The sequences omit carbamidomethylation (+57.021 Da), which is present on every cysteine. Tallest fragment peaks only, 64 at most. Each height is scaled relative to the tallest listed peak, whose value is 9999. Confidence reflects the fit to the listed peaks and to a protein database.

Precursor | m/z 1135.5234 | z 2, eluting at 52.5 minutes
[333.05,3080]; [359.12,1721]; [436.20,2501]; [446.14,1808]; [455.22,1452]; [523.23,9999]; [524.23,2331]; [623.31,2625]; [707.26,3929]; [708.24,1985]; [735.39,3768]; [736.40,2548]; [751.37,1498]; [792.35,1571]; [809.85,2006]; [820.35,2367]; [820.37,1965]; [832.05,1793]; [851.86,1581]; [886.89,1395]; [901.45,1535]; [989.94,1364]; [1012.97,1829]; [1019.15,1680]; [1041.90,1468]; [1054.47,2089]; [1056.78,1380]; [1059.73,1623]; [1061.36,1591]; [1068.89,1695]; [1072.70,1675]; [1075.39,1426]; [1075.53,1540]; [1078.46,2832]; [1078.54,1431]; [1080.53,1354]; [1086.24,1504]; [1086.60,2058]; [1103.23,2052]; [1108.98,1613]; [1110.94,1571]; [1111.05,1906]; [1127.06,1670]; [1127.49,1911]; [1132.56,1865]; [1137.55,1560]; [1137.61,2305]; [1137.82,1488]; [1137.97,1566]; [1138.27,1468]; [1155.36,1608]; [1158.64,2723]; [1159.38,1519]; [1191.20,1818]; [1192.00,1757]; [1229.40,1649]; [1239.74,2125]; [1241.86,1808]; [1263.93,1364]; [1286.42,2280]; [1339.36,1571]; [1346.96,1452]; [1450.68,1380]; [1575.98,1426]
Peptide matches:
1. DGCLNFIEENDEVLVSGFGR | 90%
Chemical formula: C97H148N26O35S
Precursor mass error: +0.1 ppm
Share of listed intensity explained: 30%
Bond coverage: 8 of 19
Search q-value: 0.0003
Observed mass: 2269.032 Da
Peaks accounted for: 333.05: b3, 436.20: y4, 446.14: b4, 523.23: y5, 524.23: y5+i, 707.26: b6, 708.24: b6+i, 735.39: y7, 792.35: a7, 820.35: b7, 1061.36: b9-NH3, 1078.54: y10, 1450.68: y13

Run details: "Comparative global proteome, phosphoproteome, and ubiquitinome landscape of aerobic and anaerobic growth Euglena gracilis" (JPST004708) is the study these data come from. The sample was sourced from Euglena gracilis. The sample: strain: NIES-48; material: cells; treatment: anaerobic (sealed, dark, no shaking, 2 days); medium: nitrogen-free modified Cramer-Myers medium pH 3.5; extract: K-epsilon-GG ubiquitin remnant peptide enrichment; method: timsTOF HT, 60 min gradient, DDA. The proteins were cleaved with trypsin. Low-resolution MS/MS; allow 0.5 m/z on fragment masses.